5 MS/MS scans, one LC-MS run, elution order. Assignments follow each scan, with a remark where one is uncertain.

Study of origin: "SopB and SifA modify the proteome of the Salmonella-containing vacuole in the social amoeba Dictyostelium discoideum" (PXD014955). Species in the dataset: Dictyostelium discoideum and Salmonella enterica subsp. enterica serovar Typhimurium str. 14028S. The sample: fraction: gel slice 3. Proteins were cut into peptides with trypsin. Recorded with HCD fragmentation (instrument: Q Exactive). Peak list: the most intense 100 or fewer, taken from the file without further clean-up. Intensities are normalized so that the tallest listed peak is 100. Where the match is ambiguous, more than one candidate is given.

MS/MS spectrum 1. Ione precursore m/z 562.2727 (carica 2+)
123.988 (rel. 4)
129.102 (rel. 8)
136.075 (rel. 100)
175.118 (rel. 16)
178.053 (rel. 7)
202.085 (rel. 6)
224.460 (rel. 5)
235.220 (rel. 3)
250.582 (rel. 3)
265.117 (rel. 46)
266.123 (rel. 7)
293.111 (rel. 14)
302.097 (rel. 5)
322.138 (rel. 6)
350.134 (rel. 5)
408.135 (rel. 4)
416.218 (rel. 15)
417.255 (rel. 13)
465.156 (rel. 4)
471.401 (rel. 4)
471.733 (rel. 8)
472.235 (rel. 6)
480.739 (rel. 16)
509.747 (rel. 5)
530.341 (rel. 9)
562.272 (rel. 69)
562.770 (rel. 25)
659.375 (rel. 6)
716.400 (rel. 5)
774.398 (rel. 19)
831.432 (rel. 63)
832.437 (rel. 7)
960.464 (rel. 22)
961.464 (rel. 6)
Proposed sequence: YEDE[Carbamidomethyl]INKR (0.50); or YED[Carbamidomethyl]EINKR (0.25)
Same sequence; the site is what is uncertain.
Observed mass: 1122.531 Da
Peak identities for the first candidate: 136.075 = immonium Y; 175.118 = y1; 265.117 = a2; 266.123 = a2 isotope; 293.111 = b2; 302.097 = internal DE[Carbamidomethyl]; 408.135 = b3; 416.218 = y6^2; 417.255 = y3; 471.733 = y7-18^2; 472.235 = y7-18^2 isotope; 480.739 = y7^2; 530.341 = y4; 562.272 = p^2; 562.770 = p^2 isotope; 716.400 = y5; 831.432 = y6; 832.437 = y6 isotope; 960.464 = y7; 961.464 = y7 isotope

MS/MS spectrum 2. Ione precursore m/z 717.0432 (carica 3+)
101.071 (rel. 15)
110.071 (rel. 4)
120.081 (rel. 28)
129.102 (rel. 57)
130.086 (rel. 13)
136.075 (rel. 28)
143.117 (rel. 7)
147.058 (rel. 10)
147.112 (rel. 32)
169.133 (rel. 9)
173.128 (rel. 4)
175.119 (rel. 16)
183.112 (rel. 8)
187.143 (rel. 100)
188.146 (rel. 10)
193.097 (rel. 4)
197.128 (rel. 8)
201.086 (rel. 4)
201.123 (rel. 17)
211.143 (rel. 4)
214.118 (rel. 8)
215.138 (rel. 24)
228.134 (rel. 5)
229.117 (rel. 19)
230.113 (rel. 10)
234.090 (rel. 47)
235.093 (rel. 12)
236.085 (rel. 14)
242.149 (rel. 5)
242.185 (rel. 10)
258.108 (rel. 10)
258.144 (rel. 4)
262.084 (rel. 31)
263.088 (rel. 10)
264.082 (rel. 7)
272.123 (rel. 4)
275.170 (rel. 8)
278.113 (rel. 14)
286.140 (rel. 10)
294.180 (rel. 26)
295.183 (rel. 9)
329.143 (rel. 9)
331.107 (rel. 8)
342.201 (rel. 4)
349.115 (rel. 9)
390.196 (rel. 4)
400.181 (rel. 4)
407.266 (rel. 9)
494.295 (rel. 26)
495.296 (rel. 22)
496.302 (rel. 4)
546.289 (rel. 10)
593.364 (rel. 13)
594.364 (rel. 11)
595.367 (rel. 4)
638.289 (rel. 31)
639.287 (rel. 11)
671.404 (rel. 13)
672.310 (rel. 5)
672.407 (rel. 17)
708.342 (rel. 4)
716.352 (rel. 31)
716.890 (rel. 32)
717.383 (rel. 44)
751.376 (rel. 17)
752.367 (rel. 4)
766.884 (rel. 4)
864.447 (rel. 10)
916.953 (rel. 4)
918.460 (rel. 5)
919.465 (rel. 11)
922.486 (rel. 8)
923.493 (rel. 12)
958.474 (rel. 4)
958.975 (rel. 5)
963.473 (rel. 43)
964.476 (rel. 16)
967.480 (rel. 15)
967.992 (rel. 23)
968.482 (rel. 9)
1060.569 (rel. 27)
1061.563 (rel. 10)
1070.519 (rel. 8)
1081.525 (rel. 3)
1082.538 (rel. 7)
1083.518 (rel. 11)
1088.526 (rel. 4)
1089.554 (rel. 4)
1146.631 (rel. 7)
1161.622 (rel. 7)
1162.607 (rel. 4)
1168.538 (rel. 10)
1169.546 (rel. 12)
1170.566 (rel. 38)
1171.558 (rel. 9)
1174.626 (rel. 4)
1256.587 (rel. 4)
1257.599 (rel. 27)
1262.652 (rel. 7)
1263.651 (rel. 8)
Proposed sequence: TITGFQTHTTPVLLGYNER picked at isotope +1 (0.99)
Molecular formula: C96H150N26O30
Monoisotopic mass: 2147.1011 Da
Intensity explained: 30%
Protein match: 26S proteasome non-ATPase regulatory subunit 2 (psmD2, Q54BC6)
Location: 837-855
Taxon: Dictyostelium discoideum
Observed mass: 2148.108 Da (M+1 peak)
Peak identities: 101.071 = immonium Q; 110.071 = immonium H; 120.081 = immonium F; 136.075 = immonium Y; 175.119 = y1; 187.143 = a2; 188.146 = a2 isotope; 197.128 = b2-18; 215.138 = b2; 638.289 = y5; 639.287 = y5 isotope; 751.376 = y6; 864.447 = y7; 916.953 = y16^2; 958.474 = y17-18^2; 958.975 = y17-18^2 isotope; 967.480 = y17^2; 1060.569 = y9; 1061.563 = y9 isotope; 1070.519 = b10-18; 1088.526 = b10; 1161.622 = y10; 1168.538 = b11-17; 1169.546 = b11-17 isotope; 1262.652 = y11; 1263.651 = y11 isotope

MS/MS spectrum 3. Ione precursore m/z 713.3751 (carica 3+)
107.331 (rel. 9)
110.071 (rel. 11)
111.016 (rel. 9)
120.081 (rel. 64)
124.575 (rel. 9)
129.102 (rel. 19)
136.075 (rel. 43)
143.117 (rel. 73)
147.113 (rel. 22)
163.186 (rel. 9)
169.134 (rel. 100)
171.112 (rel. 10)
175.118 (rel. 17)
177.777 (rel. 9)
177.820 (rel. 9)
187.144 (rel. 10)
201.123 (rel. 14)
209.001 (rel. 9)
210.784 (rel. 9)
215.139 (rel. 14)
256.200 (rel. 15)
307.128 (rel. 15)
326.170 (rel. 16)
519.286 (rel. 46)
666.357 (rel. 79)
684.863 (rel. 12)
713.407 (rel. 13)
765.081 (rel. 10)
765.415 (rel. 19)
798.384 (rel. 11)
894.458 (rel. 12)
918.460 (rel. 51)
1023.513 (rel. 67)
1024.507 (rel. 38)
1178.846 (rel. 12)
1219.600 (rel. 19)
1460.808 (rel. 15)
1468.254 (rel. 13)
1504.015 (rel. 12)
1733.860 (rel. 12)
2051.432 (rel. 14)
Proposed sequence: AVDKPFLM[Oxidation]PVEEVFSISGR picked at isotope +1 (0.90)
Molecular formula: C97H153N23O29S
Monoisotopic mass: 2136.0925 Da
Intensity explained: 52%
Protein match: Elongation factor Tu, mitochondrial (tufm, Q54HB2)
Location: 236-254
Taxon: Dictyostelium discoideum
Observed mass: 2137.103 Da (M+1 peak)
Peak identities: 120.081 = immonium F; 143.117 = a2; 171.112 = b2; 175.118 = y1; 201.123 = internal SI; 326.170 = internal PVE; 519.286 = y5; 666.357 = y6; 765.415 = y7; 894.458 = y8; 918.460 = b8; 1023.513 = y9; 1024.507 = y9 isotope

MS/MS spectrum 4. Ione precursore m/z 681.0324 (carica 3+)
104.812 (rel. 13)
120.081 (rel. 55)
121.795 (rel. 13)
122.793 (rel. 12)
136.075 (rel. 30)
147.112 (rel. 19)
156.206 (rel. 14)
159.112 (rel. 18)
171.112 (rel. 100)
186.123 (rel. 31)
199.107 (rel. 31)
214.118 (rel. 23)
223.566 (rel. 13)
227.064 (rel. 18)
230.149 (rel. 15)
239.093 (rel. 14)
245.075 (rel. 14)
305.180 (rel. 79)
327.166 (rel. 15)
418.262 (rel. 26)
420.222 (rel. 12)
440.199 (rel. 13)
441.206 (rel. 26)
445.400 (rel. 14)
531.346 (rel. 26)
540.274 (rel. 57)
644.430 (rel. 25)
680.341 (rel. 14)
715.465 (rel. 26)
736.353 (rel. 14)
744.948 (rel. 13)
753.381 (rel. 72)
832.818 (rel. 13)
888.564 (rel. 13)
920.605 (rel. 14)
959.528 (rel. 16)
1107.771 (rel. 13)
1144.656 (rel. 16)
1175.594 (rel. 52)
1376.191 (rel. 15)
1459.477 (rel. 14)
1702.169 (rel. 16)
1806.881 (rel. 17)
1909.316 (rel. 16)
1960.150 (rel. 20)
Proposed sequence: [Formyl]-GIQNVNVLSEDEALLLSAK (0.85)
Molecular formula: C88H149N23O32
Monoisotopic mass: 2040.0739 Da
Error: +0.7 ppm
Intensity explained: 62%
Protein match: Major vault protein beta (mvpB, P54659)
Location: 328-346
Taxon: Dictyostelium discoideum
Observed mass: 2040.075 Da
Peak identities: 147.112 = y1; 171.112 = a2; 186.123 = internal NV-28; 199.107 = b2; 214.118 = internal NV; 227.064 = internal ED-18; 245.075 = internal ED; 305.180 = y3; 327.166 = b3; 418.262 = y4; 441.206 = b4; 531.346 = y5; 540.274 = b5; 644.430 = y6; 715.465 = y7; 736.353 = b7-17; 753.381 = b7; 959.528 = y9; 1175.594 = y11; 1806.881 = b17-17

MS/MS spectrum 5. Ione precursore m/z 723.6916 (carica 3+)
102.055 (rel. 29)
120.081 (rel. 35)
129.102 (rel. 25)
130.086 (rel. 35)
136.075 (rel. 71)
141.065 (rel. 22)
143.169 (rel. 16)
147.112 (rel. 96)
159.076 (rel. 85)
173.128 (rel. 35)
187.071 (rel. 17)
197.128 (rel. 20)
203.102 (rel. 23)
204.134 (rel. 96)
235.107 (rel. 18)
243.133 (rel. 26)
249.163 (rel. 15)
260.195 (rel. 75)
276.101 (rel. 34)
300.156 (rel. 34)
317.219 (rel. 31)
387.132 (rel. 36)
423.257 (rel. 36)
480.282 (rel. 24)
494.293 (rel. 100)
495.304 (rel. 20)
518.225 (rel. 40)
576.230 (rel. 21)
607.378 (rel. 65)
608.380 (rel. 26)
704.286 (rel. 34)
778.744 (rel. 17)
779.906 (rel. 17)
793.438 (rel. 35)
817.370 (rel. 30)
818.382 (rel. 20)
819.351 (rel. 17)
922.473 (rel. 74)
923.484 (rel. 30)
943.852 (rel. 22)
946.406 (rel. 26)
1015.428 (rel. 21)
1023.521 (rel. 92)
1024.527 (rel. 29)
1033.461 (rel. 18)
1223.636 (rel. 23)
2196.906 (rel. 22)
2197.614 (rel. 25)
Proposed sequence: ADLEM[Oxidation]QIESLTEE[Carbamidomethyl]LAYLK (0.75)
Observed mass: 2168.053 Da
Peak identities: 102.055 = immonium E; 129.102 = y1-18; 130.086 = y1-17; 136.075 = immonium Y; 147.112 = y1; 159.076 = a2; 187.071 = b2; 235.107 = internal AY; 243.133 = internal LE; 260.195 = y2; 276.101 = internal M[Oxidation]Q; 300.156 = b3; 423.257 = y3; 494.293 = y4; 518.225 = internal LEM[Oxidation]Q; 576.230 = b5; 607.378 = y5; 608.380 = y5 isotope; 704.286 = b6; 793.438 = y6; 817.370 = b7; 922.473 = y7; 923.484 = y7 isotope; 946.406 = b8; 1015.428 = b9-18; 1023.521 = y8; 1024.527 = y8 isotope; 1223.636 = y10